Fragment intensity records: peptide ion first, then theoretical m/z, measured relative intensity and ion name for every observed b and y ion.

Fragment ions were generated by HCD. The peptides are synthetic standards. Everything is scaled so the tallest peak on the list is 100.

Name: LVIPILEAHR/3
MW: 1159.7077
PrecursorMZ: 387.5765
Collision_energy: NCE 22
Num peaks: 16
175.119 2 y1
213.160 30 b2
312.178 2 y2
313.174 2 y5++
326.244 3 b3
369.716 3 y6++
383.215 6 y3
418.243 100 y7++
423.297 2 b4
474.785 50 y8++
512.258 12 y4
524.319 3 y9++
536.381 2 b5
625.342 23 y5
738.426 7 y6
835.478 6 y7

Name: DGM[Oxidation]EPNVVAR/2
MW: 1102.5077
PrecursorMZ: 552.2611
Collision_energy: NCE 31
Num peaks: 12
173.056 2 b2
175.119 5 y1
246.156 10 y2
320.091 24 b3
328.198 7 y6++
345.224 11 y3
444.293 3 y4
449.134 4 b4
466.237 1 y8++
558.336 5 y5
655.389 100 y6
784.431 29 y7

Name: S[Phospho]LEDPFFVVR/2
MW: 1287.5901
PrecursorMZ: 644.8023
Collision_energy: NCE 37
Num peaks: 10
175.119 20 y1
274.187 5 y2
281.090 4 b2
373.256 6 y3
382.726 8 y6++
520.324 11 y4
667.393 9 y5
764.445 100 y6
879.472 19 y7
1008.515 8 y8

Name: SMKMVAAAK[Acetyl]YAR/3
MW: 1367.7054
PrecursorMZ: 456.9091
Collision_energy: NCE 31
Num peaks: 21
175.119 26 y1
205.113 1 y3++
219.080 3 b2
246.156 25 y2
290.166 15 y4++
325.685 9 y5++
347.175 4 b3
361.203 4 y6++
409.219 100 y3
478.215 15 b4
575.824 1 y10++
577.284 22 b5
579.325 73 y4
648.321 29 b6
650.362 73 y5
719.358 19 b7
721.399 38 y6
790.395 14 b8
792.436 9 y7
891.505 3 y8
1022.545 2 y9

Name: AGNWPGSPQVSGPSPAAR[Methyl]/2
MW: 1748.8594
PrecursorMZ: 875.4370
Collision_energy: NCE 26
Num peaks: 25
189.135 2 y1
243.109 15 b3
260.172 1 y2
428.262 4 y4
429.188 12 b4
526.241 2 b5
540.793 6 y11++
583.262 2 b6
584.309 1 y12++
612.346 4 y6
661.347 100 y14++
669.368 10 y7
670.294 15 b7
754.386 22 y15++
756.400 19 y8
811.408 2 y16++
855.468 6 y9
895.406 2 b9
983.527 2 y10
994.474 4 b10
1080.580 51 y11
1138.528 1 b12
1167.612 4 y12
1224.633 8 y13
1321.686 54 y14

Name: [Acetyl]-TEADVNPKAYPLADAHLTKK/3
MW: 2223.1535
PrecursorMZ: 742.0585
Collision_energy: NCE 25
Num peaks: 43
147.113 27 y1
273.108 27 b2
275.208 9 y2
313.703 5 y5++
344.145 38 b3
349.221 36 y6++
376.255 14 y3
406.735 7 y7++
442.253 13 y8++
449.219 4 b8++
459.172 65 b4
484.738 5 b9++
489.340 12 y4
547.322 100 y10++
558.241 31 b5
566.269 10 b10++
614.796 10 b11++
626.398 16 y5
628.854 11 y11++
664.372 8 y12++
672.284 3 b6
697.436 19 y6
728.420 15 y13++
776.946 91 y14++
812.462 36 y7
833.967 71 y15++
868.418 9 b16++
883.500 96 y8
897.431 3 b8
924.960 6 b17++
941.015 80 y17++
968.468 54 b9
975.484 6 b18++
976.534 81 y18++
996.584 19 y9
1039.531 22 b19++
1041.055 32 y19++
1093.636 57 y10
1131.532 59 b10
1256.700 7 y11
1327.737 7 y12
1341.668 4 b12
1527.733 4 b14

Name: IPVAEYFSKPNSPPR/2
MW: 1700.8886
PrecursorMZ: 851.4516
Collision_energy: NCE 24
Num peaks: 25
175.119 6 y1
211.144 15 b2
310.213 10 b3
369.224 19 y3
381.250 11 b4
456.257 3 y4
510.292 30 b5
515.277 4 y9++
596.809 8 y10++
661.330 8 y11++
667.352 71 y6
673.356 17 b6
696.849 37 y12++
746.383 12 y13++
794.910 100 y14++
820.424 28 b7
882.479 37 y8
907.456 6 b8
1029.548 38 y9
1035.551 23 b9
1192.611 27 y10
1321.654 19 y11
1333.679 6 b12
1392.691 16 y12
1491.759 7 y13

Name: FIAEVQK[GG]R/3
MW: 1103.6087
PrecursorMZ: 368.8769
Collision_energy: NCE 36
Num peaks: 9
175.119 100 y1
261.160 41 b2
332.197 18 b3
417.257 60 y2
461.239 3 b4
545.315 82 y3
644.384 71 y4
773.426 20 y5
844.464 16 y6

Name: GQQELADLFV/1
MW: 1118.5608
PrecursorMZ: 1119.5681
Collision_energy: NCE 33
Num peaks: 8
186.087 90 b2
265.155 13 y2
314.146 93 b3
443.188 100 b4
556.273 57 b5
627.310 30 b6
742.337 31 b7
855.421 26 b8